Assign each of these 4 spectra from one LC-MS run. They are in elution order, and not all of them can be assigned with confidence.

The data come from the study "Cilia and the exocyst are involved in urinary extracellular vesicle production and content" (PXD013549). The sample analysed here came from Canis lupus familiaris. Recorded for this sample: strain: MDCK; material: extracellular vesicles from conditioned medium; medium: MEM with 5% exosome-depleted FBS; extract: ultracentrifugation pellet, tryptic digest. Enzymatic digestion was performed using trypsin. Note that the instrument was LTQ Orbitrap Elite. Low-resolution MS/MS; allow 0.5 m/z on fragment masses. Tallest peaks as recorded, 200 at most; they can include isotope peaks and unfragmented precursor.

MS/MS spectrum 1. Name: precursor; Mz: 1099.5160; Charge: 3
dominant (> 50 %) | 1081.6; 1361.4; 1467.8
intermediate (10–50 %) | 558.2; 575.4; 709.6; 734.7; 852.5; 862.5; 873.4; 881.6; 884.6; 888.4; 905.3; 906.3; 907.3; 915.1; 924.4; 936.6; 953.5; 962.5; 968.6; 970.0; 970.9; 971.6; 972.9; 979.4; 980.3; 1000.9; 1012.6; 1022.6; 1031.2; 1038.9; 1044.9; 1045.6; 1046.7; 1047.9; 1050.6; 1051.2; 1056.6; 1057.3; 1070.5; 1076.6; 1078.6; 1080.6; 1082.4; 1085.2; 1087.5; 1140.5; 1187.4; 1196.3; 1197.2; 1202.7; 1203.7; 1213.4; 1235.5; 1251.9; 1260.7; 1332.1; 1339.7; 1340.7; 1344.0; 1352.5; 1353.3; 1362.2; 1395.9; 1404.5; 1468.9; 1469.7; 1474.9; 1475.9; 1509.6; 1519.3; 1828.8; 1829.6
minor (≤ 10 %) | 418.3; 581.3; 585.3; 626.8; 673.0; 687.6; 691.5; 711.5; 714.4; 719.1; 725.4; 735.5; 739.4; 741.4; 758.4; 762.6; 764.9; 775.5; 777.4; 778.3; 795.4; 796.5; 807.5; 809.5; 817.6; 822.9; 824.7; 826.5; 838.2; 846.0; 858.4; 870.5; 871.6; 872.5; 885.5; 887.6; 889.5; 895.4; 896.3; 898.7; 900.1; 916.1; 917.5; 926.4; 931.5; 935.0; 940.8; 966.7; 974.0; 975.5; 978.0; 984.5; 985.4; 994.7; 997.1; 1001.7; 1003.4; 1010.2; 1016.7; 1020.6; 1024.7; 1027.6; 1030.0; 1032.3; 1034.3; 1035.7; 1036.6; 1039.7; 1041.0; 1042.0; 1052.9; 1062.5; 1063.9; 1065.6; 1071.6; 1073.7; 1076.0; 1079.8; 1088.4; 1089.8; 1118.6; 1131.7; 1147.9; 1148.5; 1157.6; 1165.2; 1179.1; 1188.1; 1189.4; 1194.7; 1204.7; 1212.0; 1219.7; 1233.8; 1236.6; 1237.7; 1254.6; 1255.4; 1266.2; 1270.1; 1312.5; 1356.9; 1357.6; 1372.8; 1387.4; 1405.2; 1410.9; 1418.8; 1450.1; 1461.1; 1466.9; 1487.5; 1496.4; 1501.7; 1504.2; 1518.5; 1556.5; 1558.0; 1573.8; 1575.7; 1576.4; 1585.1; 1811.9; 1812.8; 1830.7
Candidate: TGGASDLRDVTEHKPSASNHSQDQSDNLSNK with an M+1 precursor
Estimated probability: 0.65
Lower-ranked matches: TGGASDLRDVTEHKPSASN(+0.98)HSQDQSDNLSNK (0.10); none of these (0.25)
The extra dalton could be deamidation or an isotope peak.
Annotated peaks (top candidate): 575.4 y5 | 734.7 b14^2+ | 741.4 b8-17 | 758.4 b8 | 777.4 y7 | 817.6 b16-18^2+ | 822.9 y15^2+ | 826.5 b16^2+ | 905.3 b18^2+ or y8 | 915.1 y17^2+ | 953.5 b19-18^2+ | 962.5 b19^2+ | 979.4 y18^2+ | 1020.6 y9 | 1031.2 b20^2+ | 1045.6 a11 | 1050.6 b30^3+ | 1056.6 b11-17 | 1065.6 b21-18^2+ or y30^3+ | 1073.7 b11 | 1148.5 y10 | 1196.3 b23^2+ | 1202.7 b12 | 1203.7 b12 isotope | 1235.5 y11 | 1236.6 y11 isotope | 1339.7 b13 | 1340.7 b13 isotope | 1361.4 b26^2+ | 1404.5 y25^2+ | 1467.8 b14 | 1468.9 b14 isotope | 1474.9 b28^2+ | 1518.5 b29^2+ | 1573.8 y14 | 1828.8 y17 | 1829.6 y17 isotope

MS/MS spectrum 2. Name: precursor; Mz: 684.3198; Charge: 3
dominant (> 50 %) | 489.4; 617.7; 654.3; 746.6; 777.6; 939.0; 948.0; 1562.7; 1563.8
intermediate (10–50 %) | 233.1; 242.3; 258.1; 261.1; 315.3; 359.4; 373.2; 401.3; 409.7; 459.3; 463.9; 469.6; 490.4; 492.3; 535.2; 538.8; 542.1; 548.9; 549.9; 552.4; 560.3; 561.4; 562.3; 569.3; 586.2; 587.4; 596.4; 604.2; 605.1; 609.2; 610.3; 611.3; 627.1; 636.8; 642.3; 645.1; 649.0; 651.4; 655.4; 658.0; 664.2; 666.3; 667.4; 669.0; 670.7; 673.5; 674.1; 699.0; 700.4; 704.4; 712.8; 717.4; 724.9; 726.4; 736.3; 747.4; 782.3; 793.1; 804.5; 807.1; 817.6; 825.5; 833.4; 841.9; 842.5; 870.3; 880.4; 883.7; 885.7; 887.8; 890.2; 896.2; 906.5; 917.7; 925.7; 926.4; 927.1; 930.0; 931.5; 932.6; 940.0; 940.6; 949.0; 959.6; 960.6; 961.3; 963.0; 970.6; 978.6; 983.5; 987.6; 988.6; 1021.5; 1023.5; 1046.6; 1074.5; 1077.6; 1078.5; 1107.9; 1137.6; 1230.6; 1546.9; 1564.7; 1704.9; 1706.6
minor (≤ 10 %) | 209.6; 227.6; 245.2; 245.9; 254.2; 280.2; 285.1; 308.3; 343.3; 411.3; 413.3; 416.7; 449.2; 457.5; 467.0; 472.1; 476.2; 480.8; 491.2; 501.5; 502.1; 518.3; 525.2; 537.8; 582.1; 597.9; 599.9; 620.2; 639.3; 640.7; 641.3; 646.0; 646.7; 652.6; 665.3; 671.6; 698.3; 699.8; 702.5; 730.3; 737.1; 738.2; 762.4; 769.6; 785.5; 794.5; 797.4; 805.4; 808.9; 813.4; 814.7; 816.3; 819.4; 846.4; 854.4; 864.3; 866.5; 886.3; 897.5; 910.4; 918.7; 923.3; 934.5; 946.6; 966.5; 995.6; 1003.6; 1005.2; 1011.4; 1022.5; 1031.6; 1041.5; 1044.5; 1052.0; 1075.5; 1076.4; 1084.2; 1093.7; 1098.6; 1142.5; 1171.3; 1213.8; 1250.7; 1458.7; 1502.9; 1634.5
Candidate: ATAC(+57.02)RPC(+57.02)PC(+57.02)PYIDASRR
Estimated probability: 0.99
Annotated peaks: 489.4 y4 | 490.4 y4 isotope | 537.8 b9^2+ | 560.3 b5 | 569.3 y9^2+ | 604.2 y5 | 617.7 y10^2+ | 627.1 y15^3+ | 639.3 b6-18 | 717.4 y6 | 746.6 y12^2+ | 817.6 b14^2+ | 880.4 y7 | 939.0 b16^2+ | 1074.5 b9 | 1075.5 b9 isotope | 1137.6 y9 | 1171.3 b10 | 1562.7 b13 | 1563.8 b13 isotope

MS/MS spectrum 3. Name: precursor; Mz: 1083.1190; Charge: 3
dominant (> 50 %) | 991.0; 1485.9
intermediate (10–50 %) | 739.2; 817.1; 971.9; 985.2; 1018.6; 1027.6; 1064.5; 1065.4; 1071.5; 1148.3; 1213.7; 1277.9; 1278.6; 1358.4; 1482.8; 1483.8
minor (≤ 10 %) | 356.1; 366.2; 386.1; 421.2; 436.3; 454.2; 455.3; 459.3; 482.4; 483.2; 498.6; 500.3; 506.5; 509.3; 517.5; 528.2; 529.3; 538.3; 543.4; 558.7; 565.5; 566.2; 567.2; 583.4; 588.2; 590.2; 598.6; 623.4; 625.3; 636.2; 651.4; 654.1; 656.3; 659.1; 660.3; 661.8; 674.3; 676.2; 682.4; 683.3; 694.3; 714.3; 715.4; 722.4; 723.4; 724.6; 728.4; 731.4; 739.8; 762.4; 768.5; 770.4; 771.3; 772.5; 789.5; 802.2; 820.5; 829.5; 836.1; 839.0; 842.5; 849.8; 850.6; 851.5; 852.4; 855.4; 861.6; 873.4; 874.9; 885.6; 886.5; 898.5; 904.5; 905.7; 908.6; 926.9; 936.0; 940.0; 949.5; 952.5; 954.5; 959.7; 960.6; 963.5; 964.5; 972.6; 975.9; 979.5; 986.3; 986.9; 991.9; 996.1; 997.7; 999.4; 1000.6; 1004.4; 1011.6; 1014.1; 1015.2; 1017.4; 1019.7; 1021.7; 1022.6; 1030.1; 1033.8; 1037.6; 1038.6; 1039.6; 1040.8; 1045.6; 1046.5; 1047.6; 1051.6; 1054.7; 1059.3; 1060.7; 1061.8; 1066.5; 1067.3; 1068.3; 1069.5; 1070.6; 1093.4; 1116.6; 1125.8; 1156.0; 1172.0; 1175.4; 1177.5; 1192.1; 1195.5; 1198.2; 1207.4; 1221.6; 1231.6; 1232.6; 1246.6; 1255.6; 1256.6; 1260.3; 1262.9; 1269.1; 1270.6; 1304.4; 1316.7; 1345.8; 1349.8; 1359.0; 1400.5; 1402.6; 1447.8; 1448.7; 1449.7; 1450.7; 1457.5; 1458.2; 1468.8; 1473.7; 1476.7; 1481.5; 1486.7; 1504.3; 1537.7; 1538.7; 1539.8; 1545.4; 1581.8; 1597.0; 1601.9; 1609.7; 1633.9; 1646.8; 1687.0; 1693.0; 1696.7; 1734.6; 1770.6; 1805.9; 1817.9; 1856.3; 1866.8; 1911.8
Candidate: FQGPTC(+57.02)EMC(+57.02)QTC(+57.02)LGVC(+57.02)AEHKEC(+57.02)VQC(+57.02)R with an M+2 precursor
Estimated probability: 0.98
Species: Canis lupus
Annotated peaks: 722.4 y5 | 739.2 y11^2+ | 817.1 y13^2+ | 851.5 y6 | 971.9 y23^3+ | 979.5 y7 | 985.2 y24-18^3+ or y24-17^3+ | 991.0 y24^3+ | 1004.4 y16^2+ | 1018.6 b25-18^3+ | 1027.6 y25-18^3+ | 1116.6 y8 | 1148.3 y18^2+ | 1213.7 y19^2+ | 1277.9 y20^2+ | 1316.7 y10 | 1358.4 y21^2+ | 1485.9 y24^2+

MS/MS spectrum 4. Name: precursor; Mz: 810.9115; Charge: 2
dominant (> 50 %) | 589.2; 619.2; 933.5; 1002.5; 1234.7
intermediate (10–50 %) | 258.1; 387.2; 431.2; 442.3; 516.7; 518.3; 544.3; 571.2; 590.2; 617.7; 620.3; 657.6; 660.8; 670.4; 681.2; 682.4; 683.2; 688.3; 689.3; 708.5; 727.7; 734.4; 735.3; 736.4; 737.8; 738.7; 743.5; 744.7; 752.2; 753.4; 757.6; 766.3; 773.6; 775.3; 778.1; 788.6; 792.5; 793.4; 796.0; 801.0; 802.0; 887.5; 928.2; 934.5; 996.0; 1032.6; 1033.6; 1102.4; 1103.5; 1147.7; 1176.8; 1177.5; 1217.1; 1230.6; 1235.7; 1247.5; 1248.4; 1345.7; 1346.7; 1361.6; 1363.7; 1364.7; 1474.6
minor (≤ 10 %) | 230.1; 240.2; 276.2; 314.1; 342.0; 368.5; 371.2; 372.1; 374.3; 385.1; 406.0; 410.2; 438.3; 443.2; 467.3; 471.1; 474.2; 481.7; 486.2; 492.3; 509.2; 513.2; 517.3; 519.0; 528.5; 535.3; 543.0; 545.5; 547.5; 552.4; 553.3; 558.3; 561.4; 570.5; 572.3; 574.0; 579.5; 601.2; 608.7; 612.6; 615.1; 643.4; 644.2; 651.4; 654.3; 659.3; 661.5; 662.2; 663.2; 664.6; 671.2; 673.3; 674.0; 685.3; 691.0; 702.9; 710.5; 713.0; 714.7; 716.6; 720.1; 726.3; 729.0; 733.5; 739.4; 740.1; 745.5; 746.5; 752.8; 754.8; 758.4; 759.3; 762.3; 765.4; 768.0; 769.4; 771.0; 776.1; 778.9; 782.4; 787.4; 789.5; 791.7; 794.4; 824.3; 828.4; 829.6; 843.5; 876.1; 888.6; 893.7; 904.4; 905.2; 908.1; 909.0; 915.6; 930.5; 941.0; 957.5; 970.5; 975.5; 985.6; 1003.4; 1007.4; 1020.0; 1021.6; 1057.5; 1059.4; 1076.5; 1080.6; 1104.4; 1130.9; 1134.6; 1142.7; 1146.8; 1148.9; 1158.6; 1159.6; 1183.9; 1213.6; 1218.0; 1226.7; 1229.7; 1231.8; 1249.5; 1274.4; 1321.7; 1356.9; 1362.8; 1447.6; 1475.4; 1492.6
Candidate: (+57.02)-SLESDVKADTSGNLK
Estimated probability: 0.85
Lower-ranked matches: none of these (0.15)
Annotated peaks: 230.1 a2 | 240.2 b2-18 | 258.1 b2 | 374.3 y3 | 387.2 b3 | 431.2 y4 | 474.2 b4 | 518.3 y5 | 561.4 a5 | 571.2 b5-18 | 572.3 b5-18 isotope | 589.2 b5 | 590.2 b5 isotope | 617.7 y12^2+ | 619.2 y6 | 620.3 y6 isotope | 682.4 y13^2+ | 688.3 b6 | 734.4 y7 | 735.3 y7 isotope | 738.7 y14^2+ | 787.4 y8-18 | 887.5 b8 | 888.6 b8 isotope | 933.5 y9 | 934.5 y9 isotope | 1002.5 b9 | 1003.4 b9 isotope | 1032.6 y10 | 1033.6 y10 isotope | 1103.5 b10 | 1104.4 b10 isotope | 1147.7 y11 | 1148.9 y11 isotope | 1229.7 b12-18 | 1230.6 b12-17 | 1234.7 y12 | 1235.7 y12 isotope | 1345.7 y13-18 | 1346.7 y13-18 isotope | 1361.6 b13 | 1362.8 b13 isotope | 1363.7 y13